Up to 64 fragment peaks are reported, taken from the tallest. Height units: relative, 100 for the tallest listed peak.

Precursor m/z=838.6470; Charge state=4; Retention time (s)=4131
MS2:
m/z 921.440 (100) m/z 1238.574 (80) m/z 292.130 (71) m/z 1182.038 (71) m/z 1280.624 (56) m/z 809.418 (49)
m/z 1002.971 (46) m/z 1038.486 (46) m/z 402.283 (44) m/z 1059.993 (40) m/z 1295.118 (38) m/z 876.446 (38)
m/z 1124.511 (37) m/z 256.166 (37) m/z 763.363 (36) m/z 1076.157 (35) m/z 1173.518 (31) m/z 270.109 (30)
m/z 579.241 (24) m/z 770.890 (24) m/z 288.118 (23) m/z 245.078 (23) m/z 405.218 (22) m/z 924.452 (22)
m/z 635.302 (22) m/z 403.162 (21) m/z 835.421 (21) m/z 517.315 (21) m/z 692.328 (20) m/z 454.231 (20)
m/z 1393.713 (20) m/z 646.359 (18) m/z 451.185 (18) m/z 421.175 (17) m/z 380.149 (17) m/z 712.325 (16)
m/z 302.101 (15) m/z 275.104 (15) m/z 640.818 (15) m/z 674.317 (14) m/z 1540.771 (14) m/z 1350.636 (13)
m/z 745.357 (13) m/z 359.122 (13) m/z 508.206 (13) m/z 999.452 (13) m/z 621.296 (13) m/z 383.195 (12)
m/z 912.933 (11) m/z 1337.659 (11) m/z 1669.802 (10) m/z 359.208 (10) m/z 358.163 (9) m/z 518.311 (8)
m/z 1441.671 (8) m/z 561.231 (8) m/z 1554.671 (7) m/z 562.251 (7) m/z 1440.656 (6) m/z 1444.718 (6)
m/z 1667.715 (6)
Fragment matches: y15++ = 921.44, y20++ = 1238.57, int. YQ = 292.13, y19++ = 1182.04, y10 = 1280.62, y6 = 809.42, y16++ = 1002.97, y8 = 1038.49, y3 = 402.28, y17++ = 1059.99, y21++ = 1295.12, b8 = 876.45, y18++ = 1124.51, b3 = 256.17, b7 = 763.36, y19-NH3++ = 1173.52, int. ASE-H2O = 270.11, y12++ = 770.89, int. ASE = 288.12, int. DE = 245.08, y6++ = 405.22, y7 = 924.45, b6 = 635.30, int. EYQ-H2O = 403.16, y13++ = 835.42, y4 = 517.32, b5-H2O = 454.23, y11 = 1393.71, y5 = 646.36, int. ASEY = 451.19, int. EYQ = 421.18, int. SEY = 380.15, int. GDE = 302.10, y10++ = 640.82, y12 = 1540.77, y22-NH3++ = 1350.64, b7-H2O = 745.36, int. DEN = 359.12, int. SEYQ = 508.21, y15-NH3++ = 912.93, y13 = 1669.80, int. LDE = 358.16, y23++ = 1440.66
Suggested sequence: ALASEYQILDENYGDEFINKNDYEDVKR - firm
Mods: none
Explained intensity: 85%
Bonds covered: 20 of 27
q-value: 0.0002
Protein: Probable ATP-dependent 6-phosphofructokinase (PF3D7_0915400, Q8I2Z8)
Location: 125-152
Protein's organism: Plasmodium falciparum
Measured neutral mass: 3350.559 Da

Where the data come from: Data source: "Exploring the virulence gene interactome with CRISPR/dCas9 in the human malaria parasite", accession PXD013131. The biological source of the sample is Plasmodium falciparum 3D7. Sample details: strain: 3D7. The peptides come from proteins digested with trypsin. The spectra come from Q Exactive HF-X, and fragmentation was by HCD.